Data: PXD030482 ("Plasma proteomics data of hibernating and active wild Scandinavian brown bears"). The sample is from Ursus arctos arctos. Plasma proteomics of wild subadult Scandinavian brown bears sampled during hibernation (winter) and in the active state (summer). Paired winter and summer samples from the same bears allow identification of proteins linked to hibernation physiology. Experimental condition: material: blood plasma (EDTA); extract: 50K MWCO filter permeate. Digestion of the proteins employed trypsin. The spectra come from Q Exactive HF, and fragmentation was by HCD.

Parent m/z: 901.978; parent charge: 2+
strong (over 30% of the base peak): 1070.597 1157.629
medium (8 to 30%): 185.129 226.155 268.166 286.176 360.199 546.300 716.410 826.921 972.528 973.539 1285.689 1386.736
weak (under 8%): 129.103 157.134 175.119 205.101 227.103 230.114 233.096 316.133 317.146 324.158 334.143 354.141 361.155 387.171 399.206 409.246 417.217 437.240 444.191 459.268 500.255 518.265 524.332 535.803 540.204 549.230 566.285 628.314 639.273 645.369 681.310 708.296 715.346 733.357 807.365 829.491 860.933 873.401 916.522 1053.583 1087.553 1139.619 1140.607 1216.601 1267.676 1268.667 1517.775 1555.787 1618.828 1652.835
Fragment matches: 175.12 is y1, 360.20 is y3, 459.27 is y4, 546.30 is y5, 645.37 is y6, 716.41 is y7, 829.49 is y8, 916.52 is y9, 973.54 is y10, 1070.60 is y11, 535.80 is y11++, 1157.63 is y12, 1285.69 is y13, 1386.74 is y14, 1517.78 is y15, 1618.83 is y16, 185.13 is b2, 286.18 is b3, 417.22 is b4, 518.27 is b5, 733.36 is b7, 1087.55 is b11, 1139.62 is y12-H2O, 1140.61 is y12-NH3, 1267.68 is y13-H2O, 1268.67 is y13-NH3, 268.17 is b3-H2O, 399.21 is b4-H2O, 500.26 is b5-H2O, 628.31 is b6-H2O, 715.35 is b7-H2O, 157.13 is a2, 205.10 is int(TM-CO), 230.11 is int(TQ), 233.10 is int(TM), 316.13 is int(TMT-H2O), 317.15 is int(TQS), 334.14 is int(TMT), 361.16 is int(MTQ)
Call: AITMTQSPGSLAVSVGQR - firm, 99%
Chemical formula: C75H131N23O26S | Matched intensity: 79% | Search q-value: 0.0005 | Specificity: one end was not made by the enzyme